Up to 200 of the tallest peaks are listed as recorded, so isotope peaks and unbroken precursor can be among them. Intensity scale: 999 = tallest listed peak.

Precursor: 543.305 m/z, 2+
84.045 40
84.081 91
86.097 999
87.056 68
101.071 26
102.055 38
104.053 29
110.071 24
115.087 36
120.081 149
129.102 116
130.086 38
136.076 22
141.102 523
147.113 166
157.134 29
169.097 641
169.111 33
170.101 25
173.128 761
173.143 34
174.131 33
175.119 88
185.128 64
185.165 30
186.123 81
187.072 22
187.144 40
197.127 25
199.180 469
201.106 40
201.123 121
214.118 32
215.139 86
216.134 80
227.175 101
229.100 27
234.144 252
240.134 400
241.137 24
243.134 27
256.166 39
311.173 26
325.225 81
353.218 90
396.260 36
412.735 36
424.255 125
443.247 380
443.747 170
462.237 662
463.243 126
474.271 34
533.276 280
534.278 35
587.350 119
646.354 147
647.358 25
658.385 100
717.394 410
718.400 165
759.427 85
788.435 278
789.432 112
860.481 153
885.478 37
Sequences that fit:
#1 SLPAALAPMSK - very high
Modifications: none | Chemical formula: C48H84N12O14S | Cleavages seen: 8 of 10 | Order not fixed by the main ion series: S1-L2, P8-M9
Annotation:
  86.097 Imm-L/I
  173.128 a2
  462.237 y4
  169.097 int. PA
  141.102 int. PA-28
  717.394 y7
  240.134 int. PAA
  443.247 y9^2
  533.276 y5
  788.435 y8
  234.144 y2
  443.747 y9^2+i
  147.113 y1
  718.400 y7+i
  646.354 y6
  463.243 y4+i
  424.255 int. PAALA
  201.123 b2
  129.102 y1-18
  789.432 y8+i
  84.081 Imm-K-17
  353.218 int. LPAA
  216.134 y2-18
  185.128 int. AL
  201.106 int. PM-28
  256.166 int. AAL
  130.086 y1-17
  885.478 y9
  534.278 y5+i
  174.131 a2+i
  157.134 int. AL-28
  104.053 Imm-M
  229.100 int. PM
  647.358 y6+i
  170.101 int. PA+i
  241.137 int. PAA+i

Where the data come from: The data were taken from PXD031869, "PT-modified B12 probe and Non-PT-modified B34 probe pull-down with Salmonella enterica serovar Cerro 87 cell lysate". Origin (species): Salmonella enterica subsp. enterica serovar Cerro. Conditions of this sample: strain: Cerro 87; material: cell lysate pull-down; medium: LB; treatment: PT-modified DNA probe B12 pull-down. The protease used was trypsin. The instrument used was Q Exactive.